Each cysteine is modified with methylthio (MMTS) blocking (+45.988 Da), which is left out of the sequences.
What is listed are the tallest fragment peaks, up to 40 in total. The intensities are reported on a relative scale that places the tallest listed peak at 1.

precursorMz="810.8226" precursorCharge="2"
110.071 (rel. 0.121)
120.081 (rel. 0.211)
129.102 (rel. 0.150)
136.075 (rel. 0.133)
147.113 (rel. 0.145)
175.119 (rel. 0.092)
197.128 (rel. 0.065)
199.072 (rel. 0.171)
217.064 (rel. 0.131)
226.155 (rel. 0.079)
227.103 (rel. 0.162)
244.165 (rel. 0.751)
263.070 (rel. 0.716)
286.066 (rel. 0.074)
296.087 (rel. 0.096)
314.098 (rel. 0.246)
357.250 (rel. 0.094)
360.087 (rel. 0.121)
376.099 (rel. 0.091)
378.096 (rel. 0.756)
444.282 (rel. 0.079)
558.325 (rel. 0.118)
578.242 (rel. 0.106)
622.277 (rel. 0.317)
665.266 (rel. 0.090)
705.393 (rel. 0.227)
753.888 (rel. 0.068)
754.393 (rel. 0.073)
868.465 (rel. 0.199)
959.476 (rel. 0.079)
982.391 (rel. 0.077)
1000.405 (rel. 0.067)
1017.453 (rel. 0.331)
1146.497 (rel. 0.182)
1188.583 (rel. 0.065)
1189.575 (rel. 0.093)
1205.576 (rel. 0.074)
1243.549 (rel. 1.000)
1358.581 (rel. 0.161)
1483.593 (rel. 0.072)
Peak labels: 120.081 = Imm-F | 129.102 = y1-H2O | 136.075 = Imm-Y | 147.113 = y1 | 199.072 = b2-CH4SO | 226.155 = y2-H2O | 227.103 = int(PE) | 244.165 = y2 | 263.070 = b2 | 314.098 = b3-CH4SO | 357.250 = y3 | 360.087 = b3-H2O | 376.099 = int(PEC) | 378.096 = b3 | 444.282 = y4 | 558.325 = y5 | 622.277 = y10^2 | 705.393 = y6 | 868.465 = y7 | 1017.453 = y8 | 1146.497 = y9 | 1243.549 = y10 | 1358.581 = y11
Candidates, best first:
  M[Oxidation]DDPECYFNSLPK (99%)
Formula: C69H101N15O24S3; Calculated mass: 1619.6306 Da; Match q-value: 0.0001; Precursor neutral mass: 1619.631 Da

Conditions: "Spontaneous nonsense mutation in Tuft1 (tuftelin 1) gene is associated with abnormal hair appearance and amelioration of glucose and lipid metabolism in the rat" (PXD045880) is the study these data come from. This sample is of Rattus norvegicus origin. The protease here was trypsin. Spectra were acquired by HCD fragmentation; the instrument was Orbitrap Exploris 480.